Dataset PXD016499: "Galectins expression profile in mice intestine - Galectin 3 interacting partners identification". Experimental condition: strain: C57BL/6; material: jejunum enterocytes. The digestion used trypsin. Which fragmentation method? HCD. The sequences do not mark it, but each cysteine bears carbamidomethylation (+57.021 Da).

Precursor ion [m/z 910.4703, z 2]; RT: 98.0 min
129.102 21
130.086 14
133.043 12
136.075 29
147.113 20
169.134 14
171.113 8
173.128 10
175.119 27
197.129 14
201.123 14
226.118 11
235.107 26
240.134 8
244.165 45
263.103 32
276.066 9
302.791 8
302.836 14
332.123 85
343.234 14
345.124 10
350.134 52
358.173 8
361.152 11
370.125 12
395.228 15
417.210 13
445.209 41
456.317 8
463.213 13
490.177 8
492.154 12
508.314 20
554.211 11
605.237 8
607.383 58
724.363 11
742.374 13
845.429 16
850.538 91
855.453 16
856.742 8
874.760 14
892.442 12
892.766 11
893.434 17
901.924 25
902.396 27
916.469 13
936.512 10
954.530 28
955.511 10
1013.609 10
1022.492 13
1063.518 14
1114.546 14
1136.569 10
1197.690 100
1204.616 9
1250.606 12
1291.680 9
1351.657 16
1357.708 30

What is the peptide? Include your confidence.
DFSICPSYPPTVIVPK (0.99)

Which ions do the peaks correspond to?
147.113 is y1; 244.165 is y2; 343.234 is y3; 456.317 is y4; 850.538 is y8; 1013.609 is y9; 1197.690 is y11; 1357.708 is y12; 263.103 is b2; 350.134 is b3; 463.213 is b4; 129.102 is y1-H2O; 130.086 is y1-NH3; 332.123 is b3-H2O; 445.209 is b4-H2O; 605.237 is b5-H2O; 235.107 is a2; 169.134 is int VP-CO; 173.128 is int SI-CO; 197.129 is int VP; 201.123 is int SI; 345.124 is int CPS; 358.173 is int YPP; 361.152 is int SIC; 395.228 is int PPTV; 508.314 is int PPTVI; 607.383 is int PPTVIV; 133.043 is immonium C(cam); 136.075 is immonium Y

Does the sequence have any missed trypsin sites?
It has none.

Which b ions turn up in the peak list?
b2, b3 and b4.

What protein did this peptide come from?
Myotubularin-related protein 9 (Mtmr9, Q9Z2D0), residues 151 to 166.

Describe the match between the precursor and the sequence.
The deviation from the calculated m/z of 910.4686 is +1.9 ppm.